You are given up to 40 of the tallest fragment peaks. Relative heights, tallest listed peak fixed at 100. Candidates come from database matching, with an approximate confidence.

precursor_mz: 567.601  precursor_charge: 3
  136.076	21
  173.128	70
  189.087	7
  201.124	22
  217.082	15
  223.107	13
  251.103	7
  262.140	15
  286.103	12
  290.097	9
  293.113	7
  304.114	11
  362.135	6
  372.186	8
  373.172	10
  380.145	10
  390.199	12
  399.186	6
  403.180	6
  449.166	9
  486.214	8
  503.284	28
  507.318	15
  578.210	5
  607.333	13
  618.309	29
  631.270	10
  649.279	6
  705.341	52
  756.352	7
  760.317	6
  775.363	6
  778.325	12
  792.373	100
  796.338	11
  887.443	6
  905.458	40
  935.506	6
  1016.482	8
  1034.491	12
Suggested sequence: SLSESYELSSDLQDK
Confidence in the match: confident, 99%
Mods: none; Molecular formula: C71H113N17O31; Calculated monoisotopic mass: 1699.7788 Da; Source protein: IQ motif and SEC7 domain-containing protein 1 (IQSEC1, Q6DN90); Position in protein: 105-119; Organism: Homo sapiens; Observed mass: 1699.781 Da
Ion assignments: 136.076 Y immonium; 173.128 a2; 189.087 int SE-CO; 201.124 b2; 217.082 int SE; 223.107 int SY-CO; 251.103 int SY; 262.140 y2; 286.103 int SES-H2O; 290.097 int SSD; 293.113 int YE; 304.114 int SES; 362.135 int ESY-H2O; 372.186 y3-H2O; 373.172 y3-NH3; 380.145 int ESY; 390.199 y3; 399.186 b4-H2O; 403.180 int LSSD; 503.284 y4; 618.309 y5; 649.279 b6-H2O; 705.341 y6; 778.325 b7-H2O; 792.373 y7; 796.338 b7; 887.443 y8-H2O; 905.458 y8; 1016.482 y9-H2O; 1034.491 y9

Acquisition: Organism of origin: Homo sapiens. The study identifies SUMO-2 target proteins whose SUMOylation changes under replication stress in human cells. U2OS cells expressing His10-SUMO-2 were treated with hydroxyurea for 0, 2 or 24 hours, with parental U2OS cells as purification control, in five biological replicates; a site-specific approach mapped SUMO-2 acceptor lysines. Sample conditions: strain: U2OS; extract: His10-SUMO-2 conjugate purification (denaturing). Enzyme: trypsin. The fragments were produced by HCD.